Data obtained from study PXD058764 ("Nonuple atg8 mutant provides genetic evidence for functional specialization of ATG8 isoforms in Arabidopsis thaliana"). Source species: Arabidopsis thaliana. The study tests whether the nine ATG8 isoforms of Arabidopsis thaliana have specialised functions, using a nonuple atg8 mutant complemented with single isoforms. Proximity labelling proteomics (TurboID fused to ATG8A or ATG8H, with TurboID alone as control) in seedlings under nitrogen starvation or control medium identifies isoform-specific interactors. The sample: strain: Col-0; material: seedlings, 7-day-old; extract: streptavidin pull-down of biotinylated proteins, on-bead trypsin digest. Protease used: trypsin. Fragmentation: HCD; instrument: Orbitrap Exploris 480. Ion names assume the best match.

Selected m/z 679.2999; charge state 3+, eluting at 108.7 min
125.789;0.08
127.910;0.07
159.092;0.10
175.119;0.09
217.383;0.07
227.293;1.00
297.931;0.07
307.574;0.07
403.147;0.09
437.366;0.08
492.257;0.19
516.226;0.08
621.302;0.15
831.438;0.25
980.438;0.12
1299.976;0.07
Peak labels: y1 (175.12); y4 (492.26); y5 (621.30); y7 (831.44); y8 (980.44); b4 (403.15); immonium W (159.09)
Candidate: GTEDPEWQLC(+45.99)PIEGPYR
Confidence: 0.90
Mods: methylthio (MMTS) blocking on C10
Calculated mass: 2034.8815 Da
Mass error: -1.8 ppm
Intensity explained: 38%
Measured neutral mass: 2034.878 Da